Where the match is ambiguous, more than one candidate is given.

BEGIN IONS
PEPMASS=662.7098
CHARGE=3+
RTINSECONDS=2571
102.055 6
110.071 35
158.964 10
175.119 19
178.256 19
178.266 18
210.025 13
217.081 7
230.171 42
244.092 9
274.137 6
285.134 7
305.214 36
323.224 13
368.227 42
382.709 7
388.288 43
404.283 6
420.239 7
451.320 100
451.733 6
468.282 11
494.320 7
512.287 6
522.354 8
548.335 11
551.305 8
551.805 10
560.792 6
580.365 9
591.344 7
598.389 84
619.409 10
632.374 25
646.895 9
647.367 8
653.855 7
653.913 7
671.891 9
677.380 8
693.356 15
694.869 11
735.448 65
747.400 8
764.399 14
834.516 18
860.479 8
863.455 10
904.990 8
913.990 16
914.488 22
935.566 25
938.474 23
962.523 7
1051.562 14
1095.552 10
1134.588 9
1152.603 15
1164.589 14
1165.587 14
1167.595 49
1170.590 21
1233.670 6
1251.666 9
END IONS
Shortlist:
  SSSEDK(tmtpro)ITVHFK(tmtpro) (0.99)
Mods: a TMTpro tag on K6 and a TMTpro tag on K12
Precursor error: -0.2 ppm
Explained intensity: 50%
Cleavages seen: 6 of 11
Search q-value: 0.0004
Protein match: Adrenodoxin, mitochondrial (Fdx1, P46656)
Taxon: Mus musculus
Measured neutral mass: 1985.108 Da
Fragment ions:
immonium E	102.06
immonium H	110.07
internal SE	217.08
b3-H2O	244.09
internal HF	285.13
tag ion	305.21
y3++	368.23
y1	451.32
y5++	468.28
internal DK(tmtpro)	548.34
y2	598.39
internal EDK(tmtpro)	677.38
b10++	694.87
y3	735.45
y4	834.52
y5	935.57
b6	938.47
b7	1051.56
b8-H2O	1134.59
b8	1152.60
b9-H2O	1233.67
b9	1251.67

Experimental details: Organism(s): Mus musculus. Experimental condition: material: heart. Peptides were produced with trypsin as the protease. The instrument was Orbitrap Fusion Lumos, and the fragmentation method was HCD.